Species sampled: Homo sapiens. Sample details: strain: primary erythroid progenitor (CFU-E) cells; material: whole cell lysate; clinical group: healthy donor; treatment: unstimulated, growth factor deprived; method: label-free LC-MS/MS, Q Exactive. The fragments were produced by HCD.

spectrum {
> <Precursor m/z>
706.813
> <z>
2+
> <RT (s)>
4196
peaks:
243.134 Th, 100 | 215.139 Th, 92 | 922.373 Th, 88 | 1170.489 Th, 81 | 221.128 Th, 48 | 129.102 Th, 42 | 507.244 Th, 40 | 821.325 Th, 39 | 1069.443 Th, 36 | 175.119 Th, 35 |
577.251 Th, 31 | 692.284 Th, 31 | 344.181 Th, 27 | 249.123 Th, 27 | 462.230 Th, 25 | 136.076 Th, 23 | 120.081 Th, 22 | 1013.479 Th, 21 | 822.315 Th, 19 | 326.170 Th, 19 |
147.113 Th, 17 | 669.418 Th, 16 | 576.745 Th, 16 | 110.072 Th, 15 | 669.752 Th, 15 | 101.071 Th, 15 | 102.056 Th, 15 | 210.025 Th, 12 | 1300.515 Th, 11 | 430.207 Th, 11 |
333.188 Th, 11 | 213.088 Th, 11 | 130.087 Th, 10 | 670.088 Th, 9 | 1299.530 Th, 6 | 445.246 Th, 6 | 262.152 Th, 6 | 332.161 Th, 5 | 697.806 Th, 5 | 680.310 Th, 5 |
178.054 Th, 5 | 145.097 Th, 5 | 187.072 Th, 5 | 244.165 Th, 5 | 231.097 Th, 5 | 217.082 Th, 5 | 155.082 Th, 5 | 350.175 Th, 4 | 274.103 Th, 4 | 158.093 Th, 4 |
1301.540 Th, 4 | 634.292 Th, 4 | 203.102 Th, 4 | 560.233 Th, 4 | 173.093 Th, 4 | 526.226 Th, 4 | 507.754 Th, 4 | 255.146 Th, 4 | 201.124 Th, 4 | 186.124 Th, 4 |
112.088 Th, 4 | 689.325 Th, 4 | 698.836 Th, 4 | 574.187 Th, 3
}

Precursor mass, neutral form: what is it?
The value is 1411.611 Da, the product of (m/z − 1.00728) and 2.

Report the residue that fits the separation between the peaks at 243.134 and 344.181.
The gap is 101.047, which matches threonine (T), residue mass 101.048.

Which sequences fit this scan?
IETFTEDDEASR, very high

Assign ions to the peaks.
243.134: b2
215.139: a2
922.373: y8
1170.489: y10
221.128: int TF-CO
821.325: y7
1069.443: y9
175.119: y1
577.251: y5
692.284: y6
344.181: b3
249.123: int TF
462.230: y4
120.081: imm F
326.170: b3-H2O
576.745: y10-H2O^2+
102.056: imm E
333.188: y3
213.088: int ET-H2O
1299.530: y11
262.152: y2
697.806: precursor-H2O^2+
231.097: int ET
158.093: y1-NH3
203.102: int ET-CO
560.233: y5-NH3
112.088: imm R-NH3

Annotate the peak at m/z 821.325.
Identity of m/z 821.325: y7 - the last 7 residues (EDDEASR), charge 1+.